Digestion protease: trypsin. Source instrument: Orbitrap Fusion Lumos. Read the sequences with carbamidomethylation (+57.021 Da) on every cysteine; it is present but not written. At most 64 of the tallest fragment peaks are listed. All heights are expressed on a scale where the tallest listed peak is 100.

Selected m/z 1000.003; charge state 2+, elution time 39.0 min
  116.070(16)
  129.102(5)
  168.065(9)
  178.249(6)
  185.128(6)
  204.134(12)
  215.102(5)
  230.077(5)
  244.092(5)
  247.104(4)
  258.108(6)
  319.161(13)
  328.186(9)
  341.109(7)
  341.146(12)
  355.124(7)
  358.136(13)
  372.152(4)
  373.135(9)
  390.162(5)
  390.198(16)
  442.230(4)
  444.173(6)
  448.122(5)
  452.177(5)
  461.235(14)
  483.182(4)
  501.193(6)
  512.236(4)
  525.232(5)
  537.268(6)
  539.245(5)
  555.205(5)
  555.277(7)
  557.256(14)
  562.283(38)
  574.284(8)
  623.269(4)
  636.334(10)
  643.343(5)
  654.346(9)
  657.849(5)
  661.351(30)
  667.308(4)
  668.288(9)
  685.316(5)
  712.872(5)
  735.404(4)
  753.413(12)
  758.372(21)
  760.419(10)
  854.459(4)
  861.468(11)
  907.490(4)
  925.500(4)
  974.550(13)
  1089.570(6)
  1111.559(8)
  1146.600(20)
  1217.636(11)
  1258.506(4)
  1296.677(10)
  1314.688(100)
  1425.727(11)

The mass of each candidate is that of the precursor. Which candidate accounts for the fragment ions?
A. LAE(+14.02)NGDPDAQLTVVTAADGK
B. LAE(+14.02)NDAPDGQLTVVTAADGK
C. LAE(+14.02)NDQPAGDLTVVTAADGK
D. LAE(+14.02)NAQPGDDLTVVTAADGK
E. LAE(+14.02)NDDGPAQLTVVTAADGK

Option C, LAE(+14.02)NDQPAGDLTVVTAADGK. Matched b and y ions by option: 12 for A, 13 for B, 19 for C, 13 for D and 13 for E.

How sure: highly likely
Identified fragments: 204.134 (y2), 319.161 (y3), 390.198 (y4), 461.235 (y5), 562.283 (y6), 661.351 (y7), 760.419 (y8), 861.468 (y9), 974.550 (y10), 1089.570 (y11), 1146.600 (y12), 1217.636 (y13), 1314.688 (y14), 657.849 (y14++), 185.128 (b2), 328.186 (b3), 442.230 (b4), 557.256 (b5), 685.316 (b6), 129.102 (y1-H2O), 643.343 (y7-H2O), 1296.677 (y14-H2O), 1425.727 (y15-NH3), 712.872 (y15-H2O++), 539.245 (b5-H2O), 667.308 (b6-H2O), 668.288 (b6-NH3), 215.102 (AE(+14.02) internal), 230.077 (ND internal), 244.092 (DQ internal), 258.108 (E(+14.02)N internal), 341.146 (DQP internal), 355.124 (E(+14.02)ND-H2O internal), 358.136 (NDQ internal), 373.135 (E(+14.02)ND internal), 444.173 (AE(+14.02)ND internal), 501.193 (E(+14.02)NDQ internal), 555.277 (PAGDLT internal)